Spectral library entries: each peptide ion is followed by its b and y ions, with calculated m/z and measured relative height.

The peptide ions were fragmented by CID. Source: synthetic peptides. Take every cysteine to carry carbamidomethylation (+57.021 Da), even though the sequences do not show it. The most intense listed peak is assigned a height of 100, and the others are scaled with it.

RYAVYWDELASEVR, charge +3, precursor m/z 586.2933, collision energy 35
175.1190:4 = y1, 274.1874:20 = y2, 281.1532:1 = y5++, 320.1717:1 = b2, 327.1739:1 = b5++, 337.6952:5 = y6++, 391.2088:1 = b3, 402.2165:4 = y7++, 403.2299:25 = y3, 420.2136:9 = b6++,
459.7300:3 = y8++, 477.7271:9 = b7++, 490.2620:100 = y4, 490.2773:100 = b4, 542.2484:39 = b8++, 552.7697:10 = y9++, 561.2991:97 = y5, 598.7904:59 = b9++, 634.3013:79 = y10++, 634.3090:79 = b10++,
653.3406:20 = b5, 674.3832:23 = y6, 677.8250:46 = b11++, 683.8355:4 = y11++, 719.3541:2 = y12++, 742.3463:44 = b12++, 791.8804:53 = b13++, 803.4258:7 = y7, 839.4199:10 = b6, 918.4527:6 = y8,
954.4468:6 = b7, 1083.4894:19 = b8, 1104.5320:2 = y9, 1196.5735:1 = b9, 1267.5953:1 = y10, 1267.6106:1 = b10

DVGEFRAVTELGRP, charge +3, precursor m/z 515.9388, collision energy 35
165.1002:1 = y3++, 215.1026:12 = b2, 221.6423:1 = y4++, 272.1241:2 = b3, 272.1717:2 = y2, 286.1635:1 = y5++, 329.1932:27 = y3, 336.6874:8 = y6++, 352.6718:1 = b6++, 386.2216:1 = y7++,
388.1903:2 = b7++, 401.1667:4 = b4, 421.7402:1 = y8++, 437.7245:18 = b8++, 442.2773:10 = y4, 488.2484:10 = b9++, 499.7907:2 = y9++, 548.2351:1 = b5, 552.7697:14 = b10++, 571.3198:6 = y5,
573.3250:19 = y10++, 609.3117:19 = b11++, 637.8224:4 = b12++, 637.8462:4 = y11++, 666.3569:100 = y12++, 672.3675:22 = y6, 704.3362:1 = b6, 715.8730:26 = b13++, 715.8912:26 = y13++, 771.4359:1 = y7,
775.3734:3 = b7, 842.4730:1 = y8, 874.4418:6 = b8, 975.4894:1 = b9, 1104.5320:2 = b10

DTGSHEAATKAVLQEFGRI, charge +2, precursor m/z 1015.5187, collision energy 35
288.2030:1 = y2, 345.2245:2 = y3, 361.1354:1 = b4, 492.2929:9 = y4, 498.1943:3 = b5, 535.2491:1 = b11++, 621.3355:8 = y5, 627.2369:14 = b6, 631.3668:1 = y11++, 641.3253:1 = b13++,
698.2740:12 = b7, 702.4039:1 = y13++, 705.3546:1 = b14++, 749.3940:14 = y6, 769.3111:14 = b8, 835.4547:14 = y15++, 843.4101:1 = b16++, 862.4781:27 = y7, 870.3588:11 = b9, 878.9706:3 = y16++,
949.9714:28 = b18++, 958.0052:100 = y18++, 961.5466:18 = y8, 998.4537:42 = b10, 1032.5836:31 = y9, 1069.4908:3 = b11, 1160.6786:15 = y10, 1168.5593:13 = b12, 1261.7263:19 = y11, 1281.6433:5 = b13,
1332.7634:15 = y12, 1403.8005:22 = y13, 1409.7019:3 = b14, 1532.8431:8 = y14, 1538.7445:5 = b15, 1669.9020:1 = y15, 1685.8130:2 = b16, 1742.8344:1 = b17, 1898.9355:1 = b18

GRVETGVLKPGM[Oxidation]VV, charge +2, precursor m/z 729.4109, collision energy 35
214.1299:1 = b2, 217.1547:1 = y2, 313.1983:1 = b3, 350.1928:1 = b7++, 364.1901:1 = y3, 380.2253:1 = y7++, 406.7349:1 = b8++, 421.2115:1 = y4, 442.2408:8 = b4, 458.2702:1 = y9++,
508.7941:1 = y10++, 518.2643:35 = y5, 519.3087:11 = b10++, 543.2885:2 = b5, 547.8195:1 = b11++, 573.3154:1 = y11++, 600.3100:2 = b6, 621.3372:2 = b12++, 646.3593:10 = y6, 670.8714:9 = b13++,
699.3784:23 = b7, 759.4433:3 = y7, 812.4625:30 = b8, 858.5117:1 = y8, 915.5332:2 = y9, 940.5574:100 = b9, 1016.5809:5 = y10, 1037.6102:1 = b10, 1094.6317:2 = b11, 1145.6234:1 = y11,
1241.6671:1 = b12, 1244.6919:1 = y12

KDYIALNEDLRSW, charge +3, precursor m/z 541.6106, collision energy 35
204.0999:1 = b3++, 205.0972:10 = y1, 244.1292:12 = b2, 281.1608:3 = y4++, 292.1292:35 = y2, 296.1605:3 = b5++, 338.6743:11 = y5++, 352.7025:14 = b6++, 403.1956:16 = y6++, 407.1925:5 = b3,
409.7240:20 = b7++, 448.2303:69 = y3, 460.2170:100 = y7++, 474.2453:62 = b8++, 516.7591:25 = y8++, 520.2766:35 = b4, 531.7587:17 = b9++, 552.2776:16 = y9++, 561.3143:69 = y4, 588.3008:23 = b10++,
591.3137:80 = b5, 608.8196:3 = y10++, 666.3513:54 = b11++, 676.3413:88 = y5, 690.3513:4 = y11++, 704.3978:85 = b6, 709.8674:74 = b12++, 747.8648:4 = y12++, 805.3839:37 = y6, 818.4407:23 = b7,
919.4268:17 = y7, 947.4833:5 = b8, 1032.5109:1 = y8, 1062.5103:7 = b9, 1103.5480:1 = y9, 1175.5942:1 = b10

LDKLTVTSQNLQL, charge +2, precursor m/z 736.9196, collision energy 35
229.1183:1 = b2, 260.1605:8 = y2, 357.2133:7 = b3, 373.2445:3 = y3, 386.2342:1 = b7++, 470.2973:16 = b4, 487.2875:5 = y4, 493.7795:1 = b9++, 550.8010:3 = b10++, 571.3450:41 = b5,
607.3430:10 = b11++, 615.3461:12 = y5, 622.8641:5 = y11++, 670.4134:100 = b6, 671.3723:72 = b12++, 680.3776:3 = y12++, 702.3781:29 = y6, 771.4611:49 = b7, 803.4258:78 = y7, 858.4931:11 = b8,
902.4942:29 = y8, 986.5517:18 = b9, 1003.5419:16 = y9, 1100.5946:12 = b10, 1116.6259:8 = y10, 1213.6787:44 = b11, 1244.7208:1 = y11, 1341.7373:1 = b12, 1359.7478:1 = y12

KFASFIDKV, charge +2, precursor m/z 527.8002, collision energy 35
246.1812:25 = y2, 276.1707:11 = b2, 347.2078:8 = b3, 361.2082:12 = y3, 390.2185:1 = y7++, 405.2133:1 = b7++, 434.2398:6 = b4, 463.7527:1 = y8++, 469.2607:12 = b8++, 474.2922:6 = y4,
581.3082:11 = b5, 621.3607:7 = y5, 694.3923:48 = b6, 708.3926:18 = y6, 779.4298:51 = y7, 809.4192:84 = b7, 926.4982:100 = y8, 937.5142:17 = b8

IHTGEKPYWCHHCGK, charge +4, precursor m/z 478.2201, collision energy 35
147.1128:1 = y1, 182.5861:1 = y3++, 204.1343:2 = y2, 205.1133:4 = b4++, 213.4324:1 = y5+++, 251.1156:84 = y4++, 251.1503:84 = b2, 255.1414:1 = b7+++, 309.4959:1 = b8+++, 319.6450:3 = y5++,
328.8024:1 = y7+++, 333.6821:2 = b6++, 352.1979:6 = b3, 364.1649:12 = y3, 382.2085:1 = b7++, 383.1569:1 = y8+++, 399.6603:2 = y6++, 409.2194:3 = b4, 415.5078:100 = y9+++, 424.8658:2 = b10+++,
458.2061:6 = y10+++, 463.7402:1 = b8++, 470.5522:5 = b11+++, 492.7000:9 = y7++, 501.2203:20 = y11+++, 501.2238:20 = y4, 516.2385:4 = b12+++, 520.2275:58 = y12+++, 538.2620:11 = b5, 569.5820:1 = b13+++,
574.2316:13 = y8++, 588.5892:43 = b14+++, 622.7581:68 = y9++, 638.2827:5 = y5, 666.3569:7 = b6, 705.3246:5 = b11++, 751.3268:2 = y11++, 763.4097:1 = b7, 773.8541:1 = b12++, 779.8375:5 = y12++,
798.3134:2 = y6, 830.3614:1 = y13++, 882.3801:1 = b14++, 898.8909:1 = y14++, 926.4730:1 = b8, 984.3927:1 = y7, 1244.5088:1 = y9, 1272.5830:1 = b10